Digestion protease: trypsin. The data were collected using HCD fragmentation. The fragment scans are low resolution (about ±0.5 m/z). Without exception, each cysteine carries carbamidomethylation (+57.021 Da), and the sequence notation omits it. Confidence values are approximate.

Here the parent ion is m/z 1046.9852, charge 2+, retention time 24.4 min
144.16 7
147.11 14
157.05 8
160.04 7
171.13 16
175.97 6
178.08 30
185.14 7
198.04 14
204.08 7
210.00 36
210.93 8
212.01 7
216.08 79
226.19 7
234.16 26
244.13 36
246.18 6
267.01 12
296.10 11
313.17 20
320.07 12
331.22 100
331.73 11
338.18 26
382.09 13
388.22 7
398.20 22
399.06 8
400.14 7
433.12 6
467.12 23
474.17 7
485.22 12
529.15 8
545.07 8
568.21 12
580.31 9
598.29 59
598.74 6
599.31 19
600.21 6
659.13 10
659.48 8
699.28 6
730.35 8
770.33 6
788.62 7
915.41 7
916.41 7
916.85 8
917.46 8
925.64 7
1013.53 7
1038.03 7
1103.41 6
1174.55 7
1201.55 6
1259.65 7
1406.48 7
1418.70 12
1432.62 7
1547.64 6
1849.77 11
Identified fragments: 147.11 [y1], 185.14 [b2-NH3], 216.08 [y2-H2O], 234.16 [y2], 313.17 [y3-H2O], 331.22 [y3], 388.22 [b4], 545.07 [y5], 659.13 [y6], 770.33 [y7-NH3], 915.41 [y8], 1038.03 [parent-H2O++], 1259.65 [y11]
What it could be:
- NSVSSEETDDNKQNTLPSK	90%
PTMs: none
Chemical formula: C83H137N25O38
Bonds covered: 8 of 18
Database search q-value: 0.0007
Measured neutral mass: 2091.956 Da
Residues whose order the peaks leave open: N1-S4, S5-T8, D9-N11, K12-Q13, T15-L16